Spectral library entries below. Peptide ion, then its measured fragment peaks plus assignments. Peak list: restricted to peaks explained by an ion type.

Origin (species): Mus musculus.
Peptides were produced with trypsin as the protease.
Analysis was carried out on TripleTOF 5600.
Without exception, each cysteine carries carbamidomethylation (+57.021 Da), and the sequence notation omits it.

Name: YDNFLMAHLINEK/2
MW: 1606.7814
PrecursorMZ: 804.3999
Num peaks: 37
110.072 75 H immonium
136.076 286 Y immonium
209.105 92 int AH
230.076 98 int DN
251.102 93 a2
251.148 73 int HL
258.149 133 y2-H2O
276.157 86 y2
279.099 267 b2
322.186 113 int AHL
340.144 188 int MAH
373.175 108 y3-NH3
375.203 121 int NFL
377.143 107 int DNF
390.198 426 y3
393.142 401 b3
453.226 209 int LMAH
503.288 202 y4
512.218 266 a4
540.209 265 b4
616.364 237 y5
625.296 84 a5
653.292 95 b5
665.351 216 y11++
722.864 70 y12++
753.425 484 y6
784.338 79 b6
795.398 110 prec-H2O++
795.886 141 prec-NH3++
824.464 630 y7
955.500 999 y8
992.434 153 b8
1068.582 625 y9
1105.509 146 b9
1215.664 168 y10
1218.589 207 b10
1461.696 88 b12
Probability: 0.99